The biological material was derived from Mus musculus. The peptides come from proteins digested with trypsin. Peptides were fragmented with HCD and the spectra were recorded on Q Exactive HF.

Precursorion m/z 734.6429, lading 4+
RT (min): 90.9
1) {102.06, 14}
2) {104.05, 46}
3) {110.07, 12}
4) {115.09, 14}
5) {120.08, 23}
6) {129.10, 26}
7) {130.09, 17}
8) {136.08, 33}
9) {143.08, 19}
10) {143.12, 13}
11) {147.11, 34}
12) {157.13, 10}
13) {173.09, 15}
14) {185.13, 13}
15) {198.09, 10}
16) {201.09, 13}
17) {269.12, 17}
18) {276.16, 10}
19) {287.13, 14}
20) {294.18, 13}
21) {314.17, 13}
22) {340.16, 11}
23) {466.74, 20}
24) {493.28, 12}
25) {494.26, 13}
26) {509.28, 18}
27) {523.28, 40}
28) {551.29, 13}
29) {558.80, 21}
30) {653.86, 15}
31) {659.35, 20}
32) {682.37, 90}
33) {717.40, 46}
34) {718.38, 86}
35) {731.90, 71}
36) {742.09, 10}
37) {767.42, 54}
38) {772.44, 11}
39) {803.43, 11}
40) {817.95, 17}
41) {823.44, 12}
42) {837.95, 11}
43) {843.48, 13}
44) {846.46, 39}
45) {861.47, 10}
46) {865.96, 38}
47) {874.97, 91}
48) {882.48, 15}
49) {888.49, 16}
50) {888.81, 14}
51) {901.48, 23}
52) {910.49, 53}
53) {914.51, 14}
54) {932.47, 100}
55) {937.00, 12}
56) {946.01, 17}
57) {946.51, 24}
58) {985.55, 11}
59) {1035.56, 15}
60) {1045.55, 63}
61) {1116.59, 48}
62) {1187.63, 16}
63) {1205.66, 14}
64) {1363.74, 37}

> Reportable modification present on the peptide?
No modifications to list.

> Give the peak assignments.
y1+ +K (147.11); y2+ +E (276.16); y4+ +FA (494.26); y5+ +G (551.29); y9+ (1035.56); y11+ +GL (1205.66); y12++ +T (653.86); y13+ +G (1363.74); y13++ (682.37); y14++ +V (731.90); y15++ +A (767.42); y16++ +T (817.95); y17++ +G (846.46); y18++ +G (874.97); y19++ +A (910.49); y20++ +A (946.01); b2+ +AA (143.08); b7+ (803.43); b8+ +E (932.47); b8++ (466.74); b9+ +L (1045.55); b9++ (523.28); b10+ +A (1116.59); b10++ (558.80); b11+ +A (1187.63); y1-H2O+ (129.10); y1-NH3+ (130.09); y9-H2O++ (509.28); y17-NH3++ (837.95); y19-H2O++ (901.48); y20-H2O++ (937.00); a2+ (115.09); internal LA-CO (157.13); internal TA (173.09); internal LA (185.13); internal AE (201.09); internal AGGT (287.13); internal ELA (314.17); internal PRIYE (659.35); internal PRIYEL (772.44); imm. E (102.06); imm. M (104.05); imm. F (120.08); imm. Y (136.08); y20++ isotope (946.51)

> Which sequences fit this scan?
AAMPRIYELAAGGTAVGTGLNTRIGFAEK, probability 99%